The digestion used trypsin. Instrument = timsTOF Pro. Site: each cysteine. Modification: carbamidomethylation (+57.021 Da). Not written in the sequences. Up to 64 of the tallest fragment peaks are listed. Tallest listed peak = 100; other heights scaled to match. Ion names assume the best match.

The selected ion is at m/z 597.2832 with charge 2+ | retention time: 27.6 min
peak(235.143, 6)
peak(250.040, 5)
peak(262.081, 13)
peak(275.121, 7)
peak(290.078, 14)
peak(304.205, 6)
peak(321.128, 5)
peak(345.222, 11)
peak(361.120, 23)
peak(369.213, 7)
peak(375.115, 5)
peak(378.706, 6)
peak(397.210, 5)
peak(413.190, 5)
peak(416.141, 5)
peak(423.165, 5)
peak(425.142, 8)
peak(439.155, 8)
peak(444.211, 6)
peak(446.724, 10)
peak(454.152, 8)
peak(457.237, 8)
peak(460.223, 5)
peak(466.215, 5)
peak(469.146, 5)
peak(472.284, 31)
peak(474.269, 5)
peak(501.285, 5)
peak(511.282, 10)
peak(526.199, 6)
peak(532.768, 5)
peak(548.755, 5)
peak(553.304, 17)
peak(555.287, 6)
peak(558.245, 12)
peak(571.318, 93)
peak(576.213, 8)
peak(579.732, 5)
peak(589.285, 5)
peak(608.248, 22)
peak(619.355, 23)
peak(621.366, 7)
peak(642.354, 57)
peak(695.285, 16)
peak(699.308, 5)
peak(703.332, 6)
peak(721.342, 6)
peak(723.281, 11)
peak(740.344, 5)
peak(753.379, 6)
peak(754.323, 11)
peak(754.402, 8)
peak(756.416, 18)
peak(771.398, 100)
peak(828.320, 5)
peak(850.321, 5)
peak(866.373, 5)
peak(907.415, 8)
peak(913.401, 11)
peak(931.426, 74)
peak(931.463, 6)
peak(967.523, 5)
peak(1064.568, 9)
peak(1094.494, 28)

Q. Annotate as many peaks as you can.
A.
- a2, 235.143
- int CE, 290.078
- y3, 345.222
- int PEGI, 397.210
- b3, 423.165
- y4-NH3, 457.237
- y8^2, 466.215
- y4, 474.269
- y5-H2O, 553.304
- y5, 571.318
- y6, 642.354
- y7-H2O, 753.379
- y7, 771.398
- y8, 931.426
- y9, 1094.494

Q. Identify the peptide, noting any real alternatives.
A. VYCEAPEGIR
Posterior probability: 99%

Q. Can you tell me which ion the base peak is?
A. m/z 771.398 is due to y7, that is, the last 7 residues (EAPEGIR), charge 1+.